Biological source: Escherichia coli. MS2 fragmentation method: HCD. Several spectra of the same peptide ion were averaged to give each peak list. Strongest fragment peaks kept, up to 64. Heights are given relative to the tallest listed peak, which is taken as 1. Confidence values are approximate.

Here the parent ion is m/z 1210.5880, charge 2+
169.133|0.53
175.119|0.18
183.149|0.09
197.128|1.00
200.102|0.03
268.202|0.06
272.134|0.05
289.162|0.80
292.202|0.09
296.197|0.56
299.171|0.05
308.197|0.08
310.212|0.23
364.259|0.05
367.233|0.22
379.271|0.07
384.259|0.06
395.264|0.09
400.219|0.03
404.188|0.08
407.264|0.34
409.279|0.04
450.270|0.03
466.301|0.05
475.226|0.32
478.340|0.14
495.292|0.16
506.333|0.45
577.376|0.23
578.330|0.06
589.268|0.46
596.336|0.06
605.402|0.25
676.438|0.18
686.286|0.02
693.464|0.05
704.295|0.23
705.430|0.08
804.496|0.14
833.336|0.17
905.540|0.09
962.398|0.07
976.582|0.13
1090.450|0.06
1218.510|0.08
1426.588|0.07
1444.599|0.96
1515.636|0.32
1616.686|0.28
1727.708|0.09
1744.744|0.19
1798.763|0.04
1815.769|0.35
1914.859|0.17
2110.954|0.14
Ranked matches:
1. VPLPVVAQTAPEQQEEN[Deamidated]NADNR: 90%
2. VPLPVVAQTAPEQQEENN[Deamidated]ADNR: 5%
Formula: C101H162N30O39 | Cleavages seen: 18 of 21 | From protein: Ribonuclease E (rne, P21513)
Annotation, assuming the first:
a2	169.133
y1	175.119
b2	197.128
int(AQ)	200.102
y2-17	272.134
y2	289.162
b3-18	292.202
int(PVV)	296.197
int(VAQ)	299.171
int(PLP)	308.197
b3	310.212
int(PVVA)	367.233
a4	379.271
int(VAQT)	400.219
y3	404.188
b4	407.264
int(LPVV)	409.279
y4	475.226
a5	478.340
int(PVVAQ)	495.292
b5	506.333
int(PLPVVA)	577.376
y5	589.268
int(PVVAQT)	596.336
b6	605.402
b7	676.438
y6-18	686.286
y6	704.295
b8	804.496
y7	833.336
b9	905.540
b10	976.582
y9	1090.450
y10	1218.510
y12-18	1426.588
y12	1444.599
y13	1515.636
y14	1616.686
y15-17	1727.708
y15	1744.744
y16-17	1798.763
y16	1815.769
y17	1914.859
y19	2110.954